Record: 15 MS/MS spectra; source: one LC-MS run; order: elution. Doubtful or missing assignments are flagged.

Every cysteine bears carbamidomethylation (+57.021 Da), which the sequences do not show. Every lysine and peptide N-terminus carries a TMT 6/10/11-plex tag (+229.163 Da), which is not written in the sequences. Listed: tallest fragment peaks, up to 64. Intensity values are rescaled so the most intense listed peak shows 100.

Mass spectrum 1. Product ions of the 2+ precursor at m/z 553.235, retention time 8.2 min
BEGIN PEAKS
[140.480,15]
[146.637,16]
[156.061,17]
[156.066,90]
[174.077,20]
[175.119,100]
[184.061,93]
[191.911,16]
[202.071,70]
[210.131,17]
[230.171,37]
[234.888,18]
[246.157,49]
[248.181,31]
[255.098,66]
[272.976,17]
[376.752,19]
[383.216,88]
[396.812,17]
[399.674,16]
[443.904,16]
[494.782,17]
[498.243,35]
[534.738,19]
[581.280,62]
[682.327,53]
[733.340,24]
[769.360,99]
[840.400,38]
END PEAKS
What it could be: unidentified

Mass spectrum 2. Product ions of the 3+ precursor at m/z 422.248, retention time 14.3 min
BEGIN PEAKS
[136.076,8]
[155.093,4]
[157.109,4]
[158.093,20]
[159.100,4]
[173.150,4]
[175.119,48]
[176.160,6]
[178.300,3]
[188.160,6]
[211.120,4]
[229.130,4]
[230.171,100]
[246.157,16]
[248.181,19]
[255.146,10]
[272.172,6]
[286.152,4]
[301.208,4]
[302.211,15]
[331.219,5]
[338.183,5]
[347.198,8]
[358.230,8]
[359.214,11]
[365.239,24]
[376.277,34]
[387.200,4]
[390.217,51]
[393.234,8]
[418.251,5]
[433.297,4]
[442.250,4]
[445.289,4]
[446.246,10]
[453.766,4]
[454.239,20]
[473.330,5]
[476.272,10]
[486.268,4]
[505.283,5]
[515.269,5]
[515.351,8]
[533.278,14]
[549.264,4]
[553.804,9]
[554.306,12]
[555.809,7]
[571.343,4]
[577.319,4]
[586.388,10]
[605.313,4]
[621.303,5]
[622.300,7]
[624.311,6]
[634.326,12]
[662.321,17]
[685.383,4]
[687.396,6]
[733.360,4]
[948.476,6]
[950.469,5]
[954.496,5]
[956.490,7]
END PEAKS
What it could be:
* ESSEARK | strong
Chemical formula: C47[13C]8H95N13[15N]2O18
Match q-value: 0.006
Organism: Mus musculus
Assignments:
230.171  whole tag
302.211  y3++
331.219  a1+
359.214  b1+
376.277  y1+
418.251  a2+
446.246  b2+
453.766  y6++
505.283  a3+
515.269  b3-H2O+
515.351  y2-NH3+
533.278  b3+
586.388  y3-NH3+
634.326  a4+
662.321  b4+
733.360  b5+

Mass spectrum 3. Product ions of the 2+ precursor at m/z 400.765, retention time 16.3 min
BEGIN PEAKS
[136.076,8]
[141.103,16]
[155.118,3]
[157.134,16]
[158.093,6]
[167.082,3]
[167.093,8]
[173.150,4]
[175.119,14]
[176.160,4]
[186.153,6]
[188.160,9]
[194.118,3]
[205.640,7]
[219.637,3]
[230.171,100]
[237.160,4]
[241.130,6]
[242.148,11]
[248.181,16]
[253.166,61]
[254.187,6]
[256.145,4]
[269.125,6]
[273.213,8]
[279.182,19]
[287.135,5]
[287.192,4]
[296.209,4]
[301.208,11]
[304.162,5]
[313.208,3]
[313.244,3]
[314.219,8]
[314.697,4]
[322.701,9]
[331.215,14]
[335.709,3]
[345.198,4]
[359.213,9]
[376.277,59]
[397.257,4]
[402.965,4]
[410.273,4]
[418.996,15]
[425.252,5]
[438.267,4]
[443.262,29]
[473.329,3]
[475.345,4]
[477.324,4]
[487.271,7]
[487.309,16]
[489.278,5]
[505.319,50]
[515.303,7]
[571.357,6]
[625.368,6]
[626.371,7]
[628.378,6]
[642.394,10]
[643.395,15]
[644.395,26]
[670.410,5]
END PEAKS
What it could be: no peptide assigned

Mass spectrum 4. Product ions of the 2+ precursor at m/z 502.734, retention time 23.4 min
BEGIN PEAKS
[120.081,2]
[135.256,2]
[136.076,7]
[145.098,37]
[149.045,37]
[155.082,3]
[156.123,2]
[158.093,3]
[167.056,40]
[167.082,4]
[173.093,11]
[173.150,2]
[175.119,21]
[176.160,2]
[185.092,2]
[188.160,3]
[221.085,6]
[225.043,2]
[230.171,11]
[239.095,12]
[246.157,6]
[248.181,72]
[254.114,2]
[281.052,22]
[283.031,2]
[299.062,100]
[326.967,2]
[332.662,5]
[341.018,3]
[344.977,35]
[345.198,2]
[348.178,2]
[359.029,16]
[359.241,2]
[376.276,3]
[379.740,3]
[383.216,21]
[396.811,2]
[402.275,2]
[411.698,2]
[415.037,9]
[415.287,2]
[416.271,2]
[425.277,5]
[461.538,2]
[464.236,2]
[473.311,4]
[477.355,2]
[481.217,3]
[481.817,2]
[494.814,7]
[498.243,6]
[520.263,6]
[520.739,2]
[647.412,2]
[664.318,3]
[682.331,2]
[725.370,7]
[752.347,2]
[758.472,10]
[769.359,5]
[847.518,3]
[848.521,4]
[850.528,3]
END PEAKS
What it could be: unknown

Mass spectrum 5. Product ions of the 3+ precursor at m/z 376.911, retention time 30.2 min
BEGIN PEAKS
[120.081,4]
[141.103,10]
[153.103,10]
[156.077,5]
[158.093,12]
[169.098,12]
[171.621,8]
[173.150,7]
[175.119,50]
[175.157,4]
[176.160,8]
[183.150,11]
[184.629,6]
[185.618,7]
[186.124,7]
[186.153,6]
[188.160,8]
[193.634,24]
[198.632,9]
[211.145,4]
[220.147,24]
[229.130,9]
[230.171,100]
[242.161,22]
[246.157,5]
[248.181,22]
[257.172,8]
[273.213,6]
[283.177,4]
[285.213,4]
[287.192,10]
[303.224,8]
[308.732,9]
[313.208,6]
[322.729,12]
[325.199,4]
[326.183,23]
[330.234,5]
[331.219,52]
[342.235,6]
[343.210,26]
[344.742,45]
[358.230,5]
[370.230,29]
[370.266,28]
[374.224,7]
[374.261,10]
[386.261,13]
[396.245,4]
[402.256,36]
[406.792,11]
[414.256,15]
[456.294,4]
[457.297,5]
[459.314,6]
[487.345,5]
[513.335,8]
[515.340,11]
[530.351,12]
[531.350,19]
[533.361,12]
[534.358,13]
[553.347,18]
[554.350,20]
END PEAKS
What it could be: unassigned

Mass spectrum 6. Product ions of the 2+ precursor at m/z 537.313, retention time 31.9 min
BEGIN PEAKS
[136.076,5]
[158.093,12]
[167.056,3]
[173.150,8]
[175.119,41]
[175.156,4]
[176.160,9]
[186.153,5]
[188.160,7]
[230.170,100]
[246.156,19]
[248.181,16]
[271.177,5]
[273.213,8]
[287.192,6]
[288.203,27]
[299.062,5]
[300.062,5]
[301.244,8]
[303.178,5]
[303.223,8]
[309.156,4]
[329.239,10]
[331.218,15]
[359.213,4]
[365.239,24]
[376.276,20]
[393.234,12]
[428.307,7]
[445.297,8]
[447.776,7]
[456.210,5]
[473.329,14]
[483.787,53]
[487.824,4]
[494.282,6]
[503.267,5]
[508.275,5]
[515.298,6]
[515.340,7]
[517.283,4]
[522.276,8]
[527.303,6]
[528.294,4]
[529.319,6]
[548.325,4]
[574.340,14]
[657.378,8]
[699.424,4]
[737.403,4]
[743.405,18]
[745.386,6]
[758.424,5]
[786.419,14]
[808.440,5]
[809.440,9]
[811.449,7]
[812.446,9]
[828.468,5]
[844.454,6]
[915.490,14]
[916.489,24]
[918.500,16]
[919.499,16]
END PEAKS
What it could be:
* VVSPSEAR | moderate
* TPTQELR | very weak
Assignments for the leading candidate:
158.093  y1-NH3+
175.119  y1+
230.170  whole tag
246.156  y2+
301.244  a1+
329.239  b1+
428.307  b2+
515.340  b3+
699.424  b5+
745.386  y7+
828.468  b6+

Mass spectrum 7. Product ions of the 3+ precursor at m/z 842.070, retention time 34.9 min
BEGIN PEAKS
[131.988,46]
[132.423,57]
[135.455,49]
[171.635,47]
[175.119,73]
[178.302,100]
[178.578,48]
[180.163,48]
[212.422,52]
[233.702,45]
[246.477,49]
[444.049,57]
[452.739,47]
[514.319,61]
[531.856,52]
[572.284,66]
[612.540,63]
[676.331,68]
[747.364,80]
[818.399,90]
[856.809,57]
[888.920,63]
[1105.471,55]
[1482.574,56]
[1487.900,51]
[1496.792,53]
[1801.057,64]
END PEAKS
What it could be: unidentified

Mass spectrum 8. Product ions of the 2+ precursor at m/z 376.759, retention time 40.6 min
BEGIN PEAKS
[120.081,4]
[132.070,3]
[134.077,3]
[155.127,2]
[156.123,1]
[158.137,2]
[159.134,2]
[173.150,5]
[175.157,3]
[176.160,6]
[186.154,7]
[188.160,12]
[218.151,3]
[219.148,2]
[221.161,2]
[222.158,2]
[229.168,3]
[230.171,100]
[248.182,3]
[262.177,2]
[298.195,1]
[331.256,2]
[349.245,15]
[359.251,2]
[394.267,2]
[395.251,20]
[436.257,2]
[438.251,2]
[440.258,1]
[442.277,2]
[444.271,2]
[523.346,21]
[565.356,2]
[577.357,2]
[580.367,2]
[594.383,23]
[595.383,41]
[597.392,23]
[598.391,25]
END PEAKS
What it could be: unknown

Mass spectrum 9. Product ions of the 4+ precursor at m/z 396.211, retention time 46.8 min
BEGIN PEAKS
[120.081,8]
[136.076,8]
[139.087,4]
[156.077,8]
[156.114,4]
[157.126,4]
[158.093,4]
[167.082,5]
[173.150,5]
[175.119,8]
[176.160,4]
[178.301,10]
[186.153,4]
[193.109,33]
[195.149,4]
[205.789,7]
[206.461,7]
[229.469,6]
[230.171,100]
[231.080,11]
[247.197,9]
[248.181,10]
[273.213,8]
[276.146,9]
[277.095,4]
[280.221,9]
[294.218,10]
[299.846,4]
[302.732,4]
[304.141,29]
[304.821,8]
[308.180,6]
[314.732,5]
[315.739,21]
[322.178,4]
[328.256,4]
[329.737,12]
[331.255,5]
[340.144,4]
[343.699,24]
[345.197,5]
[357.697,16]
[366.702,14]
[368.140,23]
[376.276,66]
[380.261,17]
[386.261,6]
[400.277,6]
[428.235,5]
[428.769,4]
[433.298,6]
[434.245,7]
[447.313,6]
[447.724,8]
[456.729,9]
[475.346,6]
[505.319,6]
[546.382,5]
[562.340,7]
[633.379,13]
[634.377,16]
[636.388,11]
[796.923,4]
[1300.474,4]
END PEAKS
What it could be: unassigned

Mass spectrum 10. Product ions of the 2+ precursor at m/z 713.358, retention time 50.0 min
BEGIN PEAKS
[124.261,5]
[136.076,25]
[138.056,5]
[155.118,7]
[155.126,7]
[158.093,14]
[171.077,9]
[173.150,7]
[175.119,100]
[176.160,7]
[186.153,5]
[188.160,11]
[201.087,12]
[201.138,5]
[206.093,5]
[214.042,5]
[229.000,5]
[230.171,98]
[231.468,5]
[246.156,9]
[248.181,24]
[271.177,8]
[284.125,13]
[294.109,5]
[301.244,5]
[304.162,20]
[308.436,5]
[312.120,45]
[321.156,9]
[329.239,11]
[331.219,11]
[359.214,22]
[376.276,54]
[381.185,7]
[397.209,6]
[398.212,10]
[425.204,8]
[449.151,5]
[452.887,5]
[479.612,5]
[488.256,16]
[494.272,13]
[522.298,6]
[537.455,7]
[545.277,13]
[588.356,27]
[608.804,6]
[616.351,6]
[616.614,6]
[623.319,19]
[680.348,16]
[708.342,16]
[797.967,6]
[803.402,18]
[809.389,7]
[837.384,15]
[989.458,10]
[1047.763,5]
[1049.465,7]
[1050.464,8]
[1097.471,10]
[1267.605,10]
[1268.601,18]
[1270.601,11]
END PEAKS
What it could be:
* VTEEDEGVYR | moderate
Assignments:
136.076  imm(Y)
158.093  y1-NH3+
175.119  y1+
230.171  whole tag
301.244  a1+
321.156  y2-NH3+
329.239  b1+
494.272  y4+
623.319  y5+
803.402  b5+
989.458  b7+
1097.471  y9+
Likely also present: EEGYEPDK (2+), giving y1+ 376.276, b2+ 488.256, b3+ 545.277, y3+ 588.356, b4+ 708.342, b5+ 837.384, b7+ 1049.465

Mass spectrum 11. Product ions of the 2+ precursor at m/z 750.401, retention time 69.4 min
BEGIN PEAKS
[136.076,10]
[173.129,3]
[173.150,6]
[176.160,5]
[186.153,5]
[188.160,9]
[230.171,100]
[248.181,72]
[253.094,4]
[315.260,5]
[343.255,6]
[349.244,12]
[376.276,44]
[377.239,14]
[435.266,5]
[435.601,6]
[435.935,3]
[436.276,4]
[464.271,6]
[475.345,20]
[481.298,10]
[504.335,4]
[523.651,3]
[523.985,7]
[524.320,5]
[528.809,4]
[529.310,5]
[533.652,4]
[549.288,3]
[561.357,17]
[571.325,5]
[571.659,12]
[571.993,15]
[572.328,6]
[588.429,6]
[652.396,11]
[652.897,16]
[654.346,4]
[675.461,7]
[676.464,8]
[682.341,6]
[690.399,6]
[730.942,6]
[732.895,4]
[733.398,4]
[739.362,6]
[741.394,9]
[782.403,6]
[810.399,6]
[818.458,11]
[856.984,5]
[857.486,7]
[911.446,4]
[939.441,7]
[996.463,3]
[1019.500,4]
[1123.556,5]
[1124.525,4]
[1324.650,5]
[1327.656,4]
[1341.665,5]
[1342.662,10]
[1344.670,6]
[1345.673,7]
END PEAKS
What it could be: unknown

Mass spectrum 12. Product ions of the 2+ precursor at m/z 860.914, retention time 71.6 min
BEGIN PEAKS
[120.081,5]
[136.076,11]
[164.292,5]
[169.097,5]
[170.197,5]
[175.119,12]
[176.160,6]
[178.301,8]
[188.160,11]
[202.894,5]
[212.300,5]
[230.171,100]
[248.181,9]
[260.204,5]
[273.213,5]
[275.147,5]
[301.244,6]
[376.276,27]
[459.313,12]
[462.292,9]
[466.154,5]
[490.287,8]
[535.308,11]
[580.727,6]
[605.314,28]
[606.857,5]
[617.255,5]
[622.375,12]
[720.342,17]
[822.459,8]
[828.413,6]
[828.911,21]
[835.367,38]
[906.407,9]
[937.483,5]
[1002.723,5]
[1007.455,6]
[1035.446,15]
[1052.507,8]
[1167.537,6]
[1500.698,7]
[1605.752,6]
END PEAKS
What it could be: no reliable match

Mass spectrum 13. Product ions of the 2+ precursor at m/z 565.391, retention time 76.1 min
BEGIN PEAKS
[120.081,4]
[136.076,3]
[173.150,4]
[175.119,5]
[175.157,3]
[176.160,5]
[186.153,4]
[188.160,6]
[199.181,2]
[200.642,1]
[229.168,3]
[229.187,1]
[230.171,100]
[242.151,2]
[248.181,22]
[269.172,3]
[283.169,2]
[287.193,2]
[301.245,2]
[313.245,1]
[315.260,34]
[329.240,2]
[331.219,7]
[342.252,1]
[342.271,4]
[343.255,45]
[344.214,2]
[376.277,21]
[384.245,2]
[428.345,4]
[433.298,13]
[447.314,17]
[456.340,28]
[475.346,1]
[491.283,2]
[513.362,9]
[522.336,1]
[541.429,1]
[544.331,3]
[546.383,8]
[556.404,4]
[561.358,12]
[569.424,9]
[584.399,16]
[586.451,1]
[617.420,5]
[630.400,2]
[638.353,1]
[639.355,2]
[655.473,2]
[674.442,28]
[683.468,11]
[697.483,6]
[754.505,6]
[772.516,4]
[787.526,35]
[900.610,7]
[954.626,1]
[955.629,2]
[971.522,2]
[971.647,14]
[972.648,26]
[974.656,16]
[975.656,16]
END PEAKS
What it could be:
* ILGAVAK | strong
Chemical formula: C47[13C]8H98N10[15N]2O12
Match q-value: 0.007
Organism: Mus musculus
Assignments:
230.171  whole tag
242.151  int LGA
315.260  a1+
343.255  b1+
376.277  y1+
428.345  a2+
447.314  y2+
456.340  b2+
513.362  b3+
546.383  y3+
556.404  a4+
584.399  b4+
617.420  y4+
655.473  a5+
674.442  y5+
683.468  b5+
754.505  b6+
787.526  y6+

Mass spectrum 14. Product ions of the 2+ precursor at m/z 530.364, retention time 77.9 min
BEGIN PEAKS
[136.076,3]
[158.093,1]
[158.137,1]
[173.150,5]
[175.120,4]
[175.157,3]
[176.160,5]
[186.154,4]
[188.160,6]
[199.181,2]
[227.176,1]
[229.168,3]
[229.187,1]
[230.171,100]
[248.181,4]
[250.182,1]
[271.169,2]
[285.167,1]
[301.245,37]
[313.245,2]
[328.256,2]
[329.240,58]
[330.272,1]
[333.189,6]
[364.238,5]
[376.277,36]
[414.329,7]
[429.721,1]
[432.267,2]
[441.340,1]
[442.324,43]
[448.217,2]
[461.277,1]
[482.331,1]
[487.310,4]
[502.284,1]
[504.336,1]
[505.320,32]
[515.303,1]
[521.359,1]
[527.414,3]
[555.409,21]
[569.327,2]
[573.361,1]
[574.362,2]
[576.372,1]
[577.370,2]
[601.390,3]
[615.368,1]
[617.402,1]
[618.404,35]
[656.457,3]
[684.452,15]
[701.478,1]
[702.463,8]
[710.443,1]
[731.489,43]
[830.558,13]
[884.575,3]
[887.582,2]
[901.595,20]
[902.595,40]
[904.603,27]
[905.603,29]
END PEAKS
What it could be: no peptide assigned

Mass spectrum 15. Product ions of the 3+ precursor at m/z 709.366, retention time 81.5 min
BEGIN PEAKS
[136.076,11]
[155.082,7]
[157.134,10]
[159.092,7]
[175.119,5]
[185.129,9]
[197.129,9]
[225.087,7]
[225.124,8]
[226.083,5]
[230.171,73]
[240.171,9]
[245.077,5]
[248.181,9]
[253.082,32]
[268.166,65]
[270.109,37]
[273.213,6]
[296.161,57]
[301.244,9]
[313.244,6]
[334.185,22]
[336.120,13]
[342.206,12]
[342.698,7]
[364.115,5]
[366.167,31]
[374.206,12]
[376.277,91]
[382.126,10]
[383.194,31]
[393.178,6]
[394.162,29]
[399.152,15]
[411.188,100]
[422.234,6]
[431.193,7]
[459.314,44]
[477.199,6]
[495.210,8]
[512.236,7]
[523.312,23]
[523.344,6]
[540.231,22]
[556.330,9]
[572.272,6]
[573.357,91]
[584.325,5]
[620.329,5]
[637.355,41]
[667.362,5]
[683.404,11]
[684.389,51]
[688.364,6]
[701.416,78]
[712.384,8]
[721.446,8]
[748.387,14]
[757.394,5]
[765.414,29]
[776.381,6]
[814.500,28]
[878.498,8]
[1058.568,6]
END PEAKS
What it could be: unknown

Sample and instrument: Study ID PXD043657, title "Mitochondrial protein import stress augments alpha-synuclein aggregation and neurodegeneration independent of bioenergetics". Species: Mus musculus. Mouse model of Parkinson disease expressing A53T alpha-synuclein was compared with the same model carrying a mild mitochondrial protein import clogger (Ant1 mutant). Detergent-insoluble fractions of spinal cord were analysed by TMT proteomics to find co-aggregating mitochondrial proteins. Sample details: material: spinal cord, Triton X-100 insoluble fraction; extract: 0.5% Triton X-100 insoluble fraction. Proteins were proteolysed with trypsin. Spectra from Orbitrap Fusion Lumos.